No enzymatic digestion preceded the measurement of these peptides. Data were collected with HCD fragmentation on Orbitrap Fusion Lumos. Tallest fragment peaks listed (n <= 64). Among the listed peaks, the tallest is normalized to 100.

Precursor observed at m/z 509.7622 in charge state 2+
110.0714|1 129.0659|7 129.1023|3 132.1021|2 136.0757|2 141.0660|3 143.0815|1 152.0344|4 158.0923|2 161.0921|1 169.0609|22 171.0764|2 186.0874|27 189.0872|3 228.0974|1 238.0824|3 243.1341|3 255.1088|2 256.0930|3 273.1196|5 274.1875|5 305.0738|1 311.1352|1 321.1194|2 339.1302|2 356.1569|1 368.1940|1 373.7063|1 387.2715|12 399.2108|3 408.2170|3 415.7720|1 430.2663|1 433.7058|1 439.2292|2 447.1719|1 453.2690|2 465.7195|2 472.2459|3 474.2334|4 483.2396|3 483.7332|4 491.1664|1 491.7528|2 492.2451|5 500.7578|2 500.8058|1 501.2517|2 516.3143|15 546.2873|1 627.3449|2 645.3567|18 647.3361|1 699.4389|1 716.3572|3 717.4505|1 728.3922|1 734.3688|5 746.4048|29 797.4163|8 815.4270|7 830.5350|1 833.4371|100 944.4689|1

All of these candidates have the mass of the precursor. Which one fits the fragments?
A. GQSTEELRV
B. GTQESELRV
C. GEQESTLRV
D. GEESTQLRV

A. Number of matched b and y ions: 9 for A, 3 for B, 2 for C and 2 for D.

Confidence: firm
Fragment matches: y2 = 274.1875 | y3 = 387.2715 | y4 = 516.3143 | y5 = 645.3567 | y6 = 746.4048 | y6++ = 373.7063 | y7 = 833.4371 | b2 = 186.0874 | b3 = 273.1196 | y5-H2O = 627.3449 | y6-H2O = 728.3922 | y7-H2O = 815.4270 | y7-H2O++ = 408.2170 | y8-NH3 = 944.4689 | y8-H2O++ = 472.2459 | b2-NH3 = 169.0609 | b3-H2O = 255.1088 | b3-NH3 = 256.0930 | b4-H2O = 356.1569 | a2 = 158.0923 | precursor-H2O++ = 500.7578 | precursor-NH3++ = 501.2517 | internal-ST-CO = 161.0921 | internal-ST-H2O = 171.0764 | internal-ST = 189.0872 | internal-EL = 243.1341 | internal-STEE = 447.1719